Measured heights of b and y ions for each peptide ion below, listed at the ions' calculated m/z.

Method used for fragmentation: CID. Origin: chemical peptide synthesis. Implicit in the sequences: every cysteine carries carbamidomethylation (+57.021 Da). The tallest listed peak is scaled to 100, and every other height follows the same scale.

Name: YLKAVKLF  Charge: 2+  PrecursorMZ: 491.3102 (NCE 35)
166.0863 (18) "y1"
277.1547 (31) "b2"
279.1703 (25) "y2"
288.1812 (1) "b5²⁺"
352.2287 (4) "b6²⁺"
353.2365 (74) "y6²⁺"
405.2496 (7) "b3"
407.2653 (18) "y3"
408.7707 (60) "b7²⁺"
409.7786 (34) "y7²⁺"
476.2867 (19) "b4"
506.3337 (17) "y4"
575.3552 (33) "b5"
577.3708 (50) "y5"
703.4501 (28) "b6"
705.4658 (100) "y6"
816.5342 (28) "b7"
818.5499 (5) "y7"

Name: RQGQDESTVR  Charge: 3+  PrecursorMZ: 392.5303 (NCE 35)
175.1190 (9) "y1"
231.6372 (4) "y4²⁺"
235.6271 (18) "b4²⁺"
274.1874 (40) "y2"
285.1670 (7) "b2"
293.1406 (11) "b5²⁺"
296.1585 (5) "y5²⁺"
342.1884 (4) "b3"
353.6719 (21) "y6²⁺"
357.6619 (67) "b6²⁺"
375.2350 (100) "y3"
401.1779 (9) "b7²⁺"
417.7012 (4) "y7²⁺"
446.2120 (5) "y8²⁺"
451.7018 (7) "b8²⁺"
462.2671 (58) "y4"
470.2470 (18) "b4"
501.2360 (5) "b9²⁺"
510.2412 (2) "y9²⁺"
585.2739 (5) "b5"
591.3097 (5) "y5"
706.3366 (7) "y6"
714.3165 (4) "b6"

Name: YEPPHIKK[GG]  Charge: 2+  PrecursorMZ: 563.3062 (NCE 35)
261.1557 (1) "y1"
293.1132 (5) "b2"
320.2005 (5) "y4²⁺"
368.7269 (2) "y5²⁺"
389.2507 (2) "y2"
417.2532 (100) "y6²⁺"
639.3937 (1) "y4"
736.4464 (3) "y5"
737.3617 (1) "b6"
833.4992 (13) "y6"
865.4567 (2) "b7"

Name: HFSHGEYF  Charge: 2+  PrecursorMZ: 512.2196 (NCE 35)
166.0863 (2) "y1"
255.1164 (1) "b4²⁺"
283.6271 (2) "b5²⁺"
285.1346 (6) "b2"
329.1496 (23) "y2"
348.1484 (30) "b6²⁺"
372.1666 (1) "b3"
429.6801 (100) "b7²⁺"
566.2470 (2) "b5"
695.2896 (30) "b6"
739.3046 (6) "y6"
858.3529 (6) "b7"
886.3730 (5) "y7"

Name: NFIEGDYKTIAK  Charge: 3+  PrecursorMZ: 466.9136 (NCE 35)
147.1128 (3) "y1"
218.1499 (6) "y2"
262.1186 (3) "b2"
331.2340 (5) "y3"
362.2236 (2) "y6²⁺"
375.2027 (1) "b3"
419.7371 (28) "y7²⁺"
432.2816 (19) "y4"
448.2478 (22) "y8²⁺"
484.2296 (2) "b8²⁺"
504.2453 (1) "b4"
512.7691 (3) "y9²⁺"
534.7535 (2) "b9²⁺"
560.3766 (1) "y5"
561.2667 (100) "b5"
591.2955 (1) "b10²⁺"
626.8140 (20) "b11²⁺"
642.8453 (10) "y11²⁺"

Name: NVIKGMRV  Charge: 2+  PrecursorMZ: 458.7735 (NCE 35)
214.1186 (41) "b2"
274.1874 (3) "y2"
295.6758 (7) "y5²⁺"
327.2027 (33) "b3"
352.2178 (49) "y6²⁺"
400.2340 (27) "b7²⁺"
401.7520 (12) "y7²⁺"
405.2278 (6) "y3"
462.2493 (38) "y4"
512.3191 (1) "b5"
590.3443 (93) "y5"
703.4283 (100) "y6"
799.4607 (2) "b7"